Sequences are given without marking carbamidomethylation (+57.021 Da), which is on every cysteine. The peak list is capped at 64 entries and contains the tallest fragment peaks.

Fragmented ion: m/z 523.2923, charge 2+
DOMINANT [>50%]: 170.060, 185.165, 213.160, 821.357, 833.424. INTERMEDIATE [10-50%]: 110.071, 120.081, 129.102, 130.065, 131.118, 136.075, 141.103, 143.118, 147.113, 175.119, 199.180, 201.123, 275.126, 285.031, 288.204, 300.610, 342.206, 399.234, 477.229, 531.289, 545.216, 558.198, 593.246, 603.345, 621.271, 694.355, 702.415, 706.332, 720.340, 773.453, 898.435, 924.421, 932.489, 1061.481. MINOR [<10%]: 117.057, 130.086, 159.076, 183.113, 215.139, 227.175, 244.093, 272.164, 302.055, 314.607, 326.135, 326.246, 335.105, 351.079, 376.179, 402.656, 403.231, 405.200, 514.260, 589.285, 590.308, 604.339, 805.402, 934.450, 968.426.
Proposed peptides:
- LVIVSEEEK (confidence 99%)
Mods: none; Bond coverage: 6 of 8; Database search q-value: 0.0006; Protein match: Gypsy retrotransposon integrase-like protein 1 (GIN1, Q9NXP7); Position in protein: 62-70; Residues the ladder does not order: S5-E6
Interpreted peaks: 129.102 y1-H2O+ | 130.086 y1-NH3+ | 147.113 y1+ | 185.165 a2+ | 213.160 b2+ | 326.246 b3+ | 405.200 y3+ | 621.271 y5+ | 720.340 y6+ | 833.424 y7+ | 932.489 y8+

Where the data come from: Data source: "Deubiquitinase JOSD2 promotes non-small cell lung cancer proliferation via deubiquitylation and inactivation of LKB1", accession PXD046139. The sample was prepared from Homo sapiens. The sample: material: cell lysate affinity pull-down. Peptides were generated by digestion with trypsin. The instrument in this experiment was Q Exactive Plus; ions were fragmented by HCD.